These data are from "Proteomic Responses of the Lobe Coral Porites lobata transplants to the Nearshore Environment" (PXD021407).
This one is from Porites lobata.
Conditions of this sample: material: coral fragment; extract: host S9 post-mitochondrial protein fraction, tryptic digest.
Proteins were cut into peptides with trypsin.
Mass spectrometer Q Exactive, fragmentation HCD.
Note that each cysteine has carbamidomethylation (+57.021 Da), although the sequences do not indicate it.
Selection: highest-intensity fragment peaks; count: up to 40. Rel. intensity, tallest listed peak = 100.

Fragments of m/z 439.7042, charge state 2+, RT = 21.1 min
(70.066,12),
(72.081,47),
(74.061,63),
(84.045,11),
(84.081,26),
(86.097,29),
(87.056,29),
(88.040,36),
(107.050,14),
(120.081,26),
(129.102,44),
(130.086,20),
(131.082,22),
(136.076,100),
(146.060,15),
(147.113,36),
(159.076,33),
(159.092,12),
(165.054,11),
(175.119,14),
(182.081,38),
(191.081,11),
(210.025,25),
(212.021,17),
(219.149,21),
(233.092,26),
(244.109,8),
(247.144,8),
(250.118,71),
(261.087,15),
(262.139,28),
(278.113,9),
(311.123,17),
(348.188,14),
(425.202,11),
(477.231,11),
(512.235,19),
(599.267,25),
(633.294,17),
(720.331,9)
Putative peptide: TGGWESNK [secure]
PTMs: none; Molecular formula: C37H55N11O14; Calculated monoisotopic mass: 877.3930 Da; Precursor error: +1.0 ppm; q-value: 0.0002; Protein match: Uncharacterized protein (PLOB_00035492, A0ABN8MWE1); Protein's organism: Porites lobata; Measured neutral mass: 877.394 Da
Annotated peaks: 74.061: a1; 84.045: E-H2O immonium; 84.081: K-NH3 immonium; 87.056: N immonium; 129.102: y1-H2O; 130.086: y1-NH3; 131.082: a2; 147.113: y1; 159.076: b2; 159.092: W immonium; 348.188: y3; 477.231: y4; 720.331: y6